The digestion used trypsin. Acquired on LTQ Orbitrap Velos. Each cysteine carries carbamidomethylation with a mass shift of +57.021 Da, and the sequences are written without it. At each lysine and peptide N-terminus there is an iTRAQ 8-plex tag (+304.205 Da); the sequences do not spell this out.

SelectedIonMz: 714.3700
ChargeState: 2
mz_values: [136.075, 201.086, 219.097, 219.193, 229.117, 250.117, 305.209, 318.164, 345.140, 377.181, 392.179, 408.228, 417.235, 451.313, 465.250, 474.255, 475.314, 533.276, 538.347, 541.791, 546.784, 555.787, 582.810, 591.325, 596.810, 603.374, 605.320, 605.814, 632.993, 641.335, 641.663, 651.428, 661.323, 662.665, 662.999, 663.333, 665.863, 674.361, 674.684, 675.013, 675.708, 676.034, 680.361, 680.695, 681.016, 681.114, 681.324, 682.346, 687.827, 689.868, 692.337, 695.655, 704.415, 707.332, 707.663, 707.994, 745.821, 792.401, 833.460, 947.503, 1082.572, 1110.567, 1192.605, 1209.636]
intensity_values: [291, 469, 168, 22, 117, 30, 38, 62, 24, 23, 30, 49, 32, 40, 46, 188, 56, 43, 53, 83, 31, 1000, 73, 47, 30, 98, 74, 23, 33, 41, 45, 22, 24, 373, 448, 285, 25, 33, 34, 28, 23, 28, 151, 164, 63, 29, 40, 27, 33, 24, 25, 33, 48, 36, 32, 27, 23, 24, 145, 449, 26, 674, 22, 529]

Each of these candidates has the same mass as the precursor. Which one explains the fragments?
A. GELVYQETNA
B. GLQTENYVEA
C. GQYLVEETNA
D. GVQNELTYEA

Which one? B, GLQTENYVEA.

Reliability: 0.99
Labelled peaks: 219.097 [y2 +EA], 318.164 [y3 +V], 475.314 [b2 +GL], 603.374 [b3 +Q], 704.415 [b4 +T], 833.460 [b5 +E], 947.503 [b6 +N], 1110.567 [b7 +Y], 1209.636 [b8 +V], 201.086 [y2-H2O], 1192.605 [b8-NH3], 1082.572 [a7], 229.117 [internal VE], 345.140 [internal TEN], 377.181 [internal NYV], 392.179 [internal YVE], 136.075 [Y immonium], 305.209 [cleaved tag]